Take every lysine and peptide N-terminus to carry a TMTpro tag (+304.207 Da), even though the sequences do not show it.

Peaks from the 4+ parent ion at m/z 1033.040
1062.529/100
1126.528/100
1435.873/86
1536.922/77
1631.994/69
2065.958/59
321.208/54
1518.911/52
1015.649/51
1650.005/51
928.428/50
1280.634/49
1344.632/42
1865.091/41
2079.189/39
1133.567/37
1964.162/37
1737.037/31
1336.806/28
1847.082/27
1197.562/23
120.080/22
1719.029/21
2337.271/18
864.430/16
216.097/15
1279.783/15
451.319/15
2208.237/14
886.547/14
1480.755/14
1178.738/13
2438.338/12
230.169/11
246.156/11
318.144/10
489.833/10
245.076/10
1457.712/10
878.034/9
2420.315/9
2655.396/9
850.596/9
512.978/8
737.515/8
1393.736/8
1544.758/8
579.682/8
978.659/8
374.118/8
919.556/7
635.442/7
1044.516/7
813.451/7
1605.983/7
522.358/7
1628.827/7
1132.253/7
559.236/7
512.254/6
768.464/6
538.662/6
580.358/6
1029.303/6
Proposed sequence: KLQAETGVTISQVDEETFSIFAPTPTAM[+15.9949]HEAR
Estimated confidence: secure
Competing matches: none close
PTMs: oxidation on M28
Elemental formula: C169[13C]14H292N42[15N]4O59S
Explained intensity: 78%
Backbone bonds with an ion: 24 of 31
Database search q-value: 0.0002
From protein: Polyribonucleotide nucleotidyltransferase 1, mitochondrial (Pnpt1, Q8K1R3)
Position in protein: 630-661
Protein's organism: Mus musculus
Residues the ladder does not order: A4-E5, P23-T24, P25-M28, H29-E30, A31-R32
Ions assigned: immonium F (120.08), internal-SQ (216.10), internal-DE (245.08), y2 (246.16), internal-DEE (374.12), b3^2+ (489.83), y4 (512.25), b1 (737.52), b2 (850.60), y8-CH4SO (864.43), y8 (928.43), b3 (978.66), y10-CH4SO (1062.53), y10 (1126.53), y11-CH4SO (1133.57), b5 (1178.74), y11 (1197.56), b6 (1279.78), y12-CH4SO (1280.63), b7 (1336.81), y12 (1344.63), b8 (1435.87), y13 (1457.71), y14-CH4SO (1480.76), b9-H2O (1518.91), b9 (1536.92), y14 (1544.76), b10-H2O (1631.99), b10 (1650.01), b11-H2O (1719.03), b11 (1737.04), b12-H2O (1847.08), b12 (1865.09), b13 (1964.16), b14 (2079.19), b15 (2208.24), b16 (2337.27), b17-H2O (2420.32), b17 (2438.34), b19-NH3 (2655.40)

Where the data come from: Material from Mus musculus was analysed. Experimental condition: strain: C57BL/6J; genotype: wild type; mixed in run: ages 6, 15, 24 and 30 months. Proteins were digested with trypsin. Data acquired on Orbitrap Fusion Lumos.